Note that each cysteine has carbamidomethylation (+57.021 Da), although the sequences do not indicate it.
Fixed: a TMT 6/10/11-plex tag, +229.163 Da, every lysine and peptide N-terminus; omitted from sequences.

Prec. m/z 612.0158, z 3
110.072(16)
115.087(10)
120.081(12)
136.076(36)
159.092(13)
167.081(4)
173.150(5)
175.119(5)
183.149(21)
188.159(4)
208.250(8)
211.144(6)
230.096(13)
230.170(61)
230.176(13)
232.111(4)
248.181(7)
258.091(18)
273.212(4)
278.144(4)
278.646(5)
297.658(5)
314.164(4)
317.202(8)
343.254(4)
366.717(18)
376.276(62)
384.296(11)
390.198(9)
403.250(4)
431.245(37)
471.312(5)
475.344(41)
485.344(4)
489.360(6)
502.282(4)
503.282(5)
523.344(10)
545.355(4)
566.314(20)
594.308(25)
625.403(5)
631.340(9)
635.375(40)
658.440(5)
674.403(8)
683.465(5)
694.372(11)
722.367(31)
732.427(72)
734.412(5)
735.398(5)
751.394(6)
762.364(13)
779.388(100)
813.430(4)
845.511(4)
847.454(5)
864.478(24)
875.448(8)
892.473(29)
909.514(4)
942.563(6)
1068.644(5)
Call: SNYQGLPLPCVK
Confidence in the match: very strong
Explained intensity: 74%
Backbone bonds with an ion: 11 of 11
Protein: SRSF protein kinase 1 (SRPK1, Q96SB4)
Species: Homo sapiens
Residues the ladder does not order: none
Matched peaks: y1 = 376.276, y2 = 475.344, y3 = 635.375, y4 = 732.427, y4++ = 366.717, y5 = 845.511, y6 = 942.563, b1 = 317.202, b2 = 431.245, b3 = 594.308, b4 = 722.367, b5 = 779.388, b6 = 892.473, b5-NH3 = 762.364, b6-NH3 = 875.448, a2 = 403.250, a3 = 566.314, a4 = 694.372, a5 = 751.394, a6 = 864.478, int(LP-CO) = 183.149, int(LP) = 211.144, int(PC-CO) = 230.096, int(PC) = 258.091, imm. Y = 136.076, tag ion = 230.170

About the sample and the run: The sample was obtained from Homo sapiens. Recorded for this sample: run type: fraction series; material: cells; fraction: 6. Enzyme: trypsin. Instrument = Q Exactive HF; fragmentation = HCD.